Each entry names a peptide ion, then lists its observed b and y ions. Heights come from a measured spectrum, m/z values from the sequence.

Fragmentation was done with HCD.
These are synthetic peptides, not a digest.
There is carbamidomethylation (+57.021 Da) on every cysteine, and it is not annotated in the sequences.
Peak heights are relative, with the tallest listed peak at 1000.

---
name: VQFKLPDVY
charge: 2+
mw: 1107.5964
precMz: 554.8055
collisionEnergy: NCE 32
x: [182.081, 493.229, 228.134, 881.477, 828.461, 616.382, 927.530, 281.150, 606.313, 414.734, 375.203, 734.408, 503.298, 1009.535, 464.269]
rel_int: [1000, 740, 680, 600, 550, 420, 240, 200, 200, 140, 120, 120, 110, 30, 10]
label: ["y1", "y4", "b2", "y7", "b7", "b5", "b8", "y2", "y5", "b7²⁺", "b3", "y6", "b4", "y8", "b8²⁺"]

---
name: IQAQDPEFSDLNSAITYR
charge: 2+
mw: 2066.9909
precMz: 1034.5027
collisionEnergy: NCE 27
x: [1512.733, 242.150, 556.273, 439.230, 1139.569, 313.187, 1627.760, 756.870, 1286.638, 441.246, 824.426, 552.314, 710.383, 937.510, 1052.537, 913.931, 1826.856, 175.119, 338.182, 623.351, 1629.776, 782.368, 814.384, 929.436, 1415.680, 1755.818, 878.413, 977.961]
rel_int: [1000, 755, 467, 378, 333, 311, 267, 244, 200, 156, 156, 133, 133, 133, 133, 111, 111, 89, 89, 89, 89, 67, 67, 67, 67, 67, 44, 44]
label: ["y13", "b2", "b5", "y3", "y10", "b3", "y14", "y13²⁺", "y11", "b4", "y7", "y4", "y6", "y8", "y9", "y16²⁺", "y16", "y1", "y2", "y5", "b15", "b7", "y14²⁺", "b8", "y12", "y15", "y15²⁺", "y17²⁺"]

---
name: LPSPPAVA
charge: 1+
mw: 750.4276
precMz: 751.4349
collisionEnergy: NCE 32
x: [454.266, 662.387, 357.213, 638.351, 395.229, 541.298, 563.319, 211.144, 298.176, 492.282]
rel_int: [1000, 110, 100, 70, 60, 60, 60, 50, 30, 10]
label: ["y5", "b7", "y4", "y7", "b4", "y6", "b6", "b2", "b3", "b5"]

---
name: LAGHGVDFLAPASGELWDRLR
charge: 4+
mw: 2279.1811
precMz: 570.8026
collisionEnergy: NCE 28
x: [650.344, 433.898, 685.862, 797.394, 601.817, 566.299, 910.478, 981.515, 399.201, 444.304, 455.743, 457.577, 522.783, 742.404, 535.299]
rel_int: [1000, 370, 210, 190, 120, 90, 90, 80, 30, 30, 30, 20, 20, 20, 10]
label: ["y11²⁺", "y11³⁺", "y12²⁺", "b8", "y10²⁺", "y9²⁺", "b9", "b10", "b8²⁺", "y3", "b9²⁺", "y12³⁺", "y8²⁺", "y13²⁺", "b6"]

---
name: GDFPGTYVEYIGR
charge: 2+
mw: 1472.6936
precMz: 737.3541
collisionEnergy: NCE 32
x: [577.796, 1154.584, 1057.531, 736.399, 899.462, 637.330, 1000.510, 508.288, 232.140, 175.119, 345.224, 651.330, 320.124]
rel_int: [1000, 940, 890, 670, 660, 600, 360, 260, 230, 170, 170, 140, 80]
label: ["y10²⁺", "y10", "y9", "y6", "y7", "y5", "y8", "y4", "y2", "y1", "y3", "y11²⁺", "b3"]